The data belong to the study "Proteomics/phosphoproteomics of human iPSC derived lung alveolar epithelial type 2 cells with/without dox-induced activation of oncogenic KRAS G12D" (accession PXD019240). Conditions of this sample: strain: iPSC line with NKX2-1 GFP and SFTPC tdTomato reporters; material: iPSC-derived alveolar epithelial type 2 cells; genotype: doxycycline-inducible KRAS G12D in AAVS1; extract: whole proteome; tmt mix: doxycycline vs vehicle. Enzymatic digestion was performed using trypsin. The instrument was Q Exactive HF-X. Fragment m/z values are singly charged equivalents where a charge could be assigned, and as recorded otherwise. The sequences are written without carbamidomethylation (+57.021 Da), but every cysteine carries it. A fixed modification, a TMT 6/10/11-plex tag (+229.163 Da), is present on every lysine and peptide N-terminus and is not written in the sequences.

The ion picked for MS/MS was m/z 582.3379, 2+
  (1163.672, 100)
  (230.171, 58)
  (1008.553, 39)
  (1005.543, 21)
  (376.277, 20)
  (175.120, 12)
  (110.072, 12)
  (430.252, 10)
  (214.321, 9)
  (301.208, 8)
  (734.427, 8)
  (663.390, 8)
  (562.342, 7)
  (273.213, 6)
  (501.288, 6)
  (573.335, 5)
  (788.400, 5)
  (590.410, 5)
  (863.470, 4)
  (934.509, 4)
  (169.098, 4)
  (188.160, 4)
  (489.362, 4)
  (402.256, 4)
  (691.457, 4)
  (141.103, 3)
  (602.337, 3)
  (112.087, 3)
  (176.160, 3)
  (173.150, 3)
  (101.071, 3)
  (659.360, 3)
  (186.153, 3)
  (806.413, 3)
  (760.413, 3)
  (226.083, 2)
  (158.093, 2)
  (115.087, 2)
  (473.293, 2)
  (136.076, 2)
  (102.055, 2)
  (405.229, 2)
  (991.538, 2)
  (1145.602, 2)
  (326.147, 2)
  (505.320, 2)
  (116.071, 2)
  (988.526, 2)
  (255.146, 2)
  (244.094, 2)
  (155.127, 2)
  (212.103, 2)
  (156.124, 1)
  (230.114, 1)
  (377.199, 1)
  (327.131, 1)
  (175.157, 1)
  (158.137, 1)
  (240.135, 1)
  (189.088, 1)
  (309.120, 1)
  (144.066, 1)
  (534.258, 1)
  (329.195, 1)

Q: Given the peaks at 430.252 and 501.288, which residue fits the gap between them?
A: Subtraction gives 71.036, which matches the residue mass of alanine (A) (71.037).

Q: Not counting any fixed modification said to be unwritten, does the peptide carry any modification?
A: Modifications to report: none.

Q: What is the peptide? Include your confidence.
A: AEATGEK, 0.99

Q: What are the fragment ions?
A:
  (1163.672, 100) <prec>
  (230.171, 58) <intact tag>
  (1008.553, 39) <?>
  (1005.543, 21) <?>
  (376.277, 20) <y1>
  (175.120, 12) <?>
  (110.072, 12) <?>
  (430.252, 10) <b2>
  (214.321, 9) <?>
  (301.208, 8) <b1>
  (734.427, 8) <y5>
  (663.390, 8) <y4>
  (562.342, 7) <y3>
  (273.213, 6) <a1>
  (501.288, 6) <b3>
  (573.335, 5) <prec-H2O 2+>
  (788.400, 5) <b6>
  (590.410, 5) <?>
  (863.470, 4) <y6>
  (934.509, 4) <?>
  (169.098, 4) <?>
  (188.160, 4) <?>
  (489.362, 4) <?>
  (402.256, 4) <a2>
  (691.457, 4) <?>
  (141.103, 3) <?>
  (602.337, 3) <b4>
  (112.087, 3) <?>
  (176.160, 3) <?>
  (173.150, 3) <?>
  (101.071, 3) <?>
  (659.360, 3) <b5>
  (186.153, 3) <?>
  (806.413, 3) <?>
  (760.413, 3) <?>
  (226.083, 2) <?>
  (158.093, 2) <?>
  (115.087, 2) <?>
  (473.293, 2) <a3>
  (136.076, 2) <?>
  (102.055, 2) <immonium E>
  (405.229, 2) <?>
  (991.538, 2) <?>
  (1145.602, 2) <?>
  (326.147, 2) <?>
  (505.320, 2) <y2>
  (116.071, 2) <?>
  (988.526, 2) <?>
  (255.146, 2) <?>
  (244.094, 2) <?>
  (155.127, 2) <?>
  (212.103, 2) <int. ATG-H2O>
  (156.124, 1) <?>
  (230.114, 1) <int. ATG>
  (377.199, 1) <?>
  (327.131, 1) <?>
  (175.157, 1) <?>
  (158.137, 1) <?>
  (240.135, 1) <?>
  (189.088, 1) <?>
  (309.120, 1) <?>
  (144.066, 1) <?>
  (534.258, 1) <?>
  (329.195, 1) <?>

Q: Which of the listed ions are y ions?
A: y1, y2, y3, y4, y5 and y6.

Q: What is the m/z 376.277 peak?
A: The ion y1 gives the peak at m/z 376.277; it corresponds to the last residue (K), charge 1+.